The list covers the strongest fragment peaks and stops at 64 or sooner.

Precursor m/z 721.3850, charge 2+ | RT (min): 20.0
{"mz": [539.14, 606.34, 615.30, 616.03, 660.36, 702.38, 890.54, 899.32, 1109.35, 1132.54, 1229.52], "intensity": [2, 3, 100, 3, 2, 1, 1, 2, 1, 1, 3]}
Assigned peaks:
  606.34 y_13-H2O 2+
  615.30 y_13 2+
  660.36 y_6
  1229.52 y_13
First choice: VLPGGGATEVEVASR (probable, 90%)
Modified residues: none; Chemical formula: C61H104N18O22; Precursor mass error: -1.3 ppm; Intensity explained: 90%; Bonds covered: 2 of 14; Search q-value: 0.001; Protein: Thermosome subunit beta (thsB, Q9HNI0)

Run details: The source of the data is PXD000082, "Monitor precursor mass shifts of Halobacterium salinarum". Species in the dataset: Halobacterium salinarum and Homo sapiens. Sample details: strain: NRC-1; material: gas vesicle-depleted cell lysate; medium: complex Halobacterium medium with trace metals (CM+). Proteins were subjected to digestion with trypsin. Fragmentation was carried out by CID, with LTQ Orbitrap as the instrument. The fragment scans are low resolution (about ±0.5 m/z).